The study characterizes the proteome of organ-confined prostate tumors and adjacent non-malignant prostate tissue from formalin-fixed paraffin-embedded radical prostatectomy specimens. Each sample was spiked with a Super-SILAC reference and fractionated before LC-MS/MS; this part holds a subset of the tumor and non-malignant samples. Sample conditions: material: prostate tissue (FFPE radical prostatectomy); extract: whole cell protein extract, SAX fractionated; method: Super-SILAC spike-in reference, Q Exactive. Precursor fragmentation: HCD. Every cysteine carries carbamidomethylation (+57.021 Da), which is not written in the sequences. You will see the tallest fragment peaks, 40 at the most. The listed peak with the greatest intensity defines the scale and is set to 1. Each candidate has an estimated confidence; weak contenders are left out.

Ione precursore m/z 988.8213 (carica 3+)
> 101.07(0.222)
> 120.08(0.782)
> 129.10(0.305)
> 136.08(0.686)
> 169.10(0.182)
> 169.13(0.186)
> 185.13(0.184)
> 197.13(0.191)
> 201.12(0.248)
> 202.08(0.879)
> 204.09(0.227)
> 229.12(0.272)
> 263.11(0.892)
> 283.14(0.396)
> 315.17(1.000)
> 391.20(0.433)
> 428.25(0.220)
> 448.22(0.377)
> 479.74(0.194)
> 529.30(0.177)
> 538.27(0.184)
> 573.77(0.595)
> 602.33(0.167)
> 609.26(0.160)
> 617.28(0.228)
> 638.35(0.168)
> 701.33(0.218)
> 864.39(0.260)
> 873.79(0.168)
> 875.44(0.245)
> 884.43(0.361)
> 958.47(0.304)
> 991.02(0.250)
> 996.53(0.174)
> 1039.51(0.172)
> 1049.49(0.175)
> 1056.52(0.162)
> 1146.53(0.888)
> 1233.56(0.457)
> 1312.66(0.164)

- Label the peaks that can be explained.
  y2+ = 263.11 | y3+ = 391.20 | y4+ = 538.27 | y5+ = 701.33 | y6+ = 864.39 | y9+ = 1146.53 | y9++ = 573.77 | y10+ = 1233.56 | y10++ = 617.28 | b2+ = 202.08 | b3+ = 315.17 | b4+ = 428.25 | b5+ = 529.30 | b10+ = 1056.52 | b10-NH3+ = 1039.51 | internal-LS = 201.12 | internal-PGQ = 283.14 | internal-PGQYY = 609.26 | Imm-Q = 101.07 | Imm-F = 120.08 | Imm-Y = 136.08

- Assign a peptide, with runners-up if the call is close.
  {"SNLLTQDNGILTFSNLSPGQYYFKPM[Oxidation]": "very strong, 99%"}

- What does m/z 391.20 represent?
  The identity of the m/z 391.20 peak is y3+: the last 3 residues (KPM), charge 1+.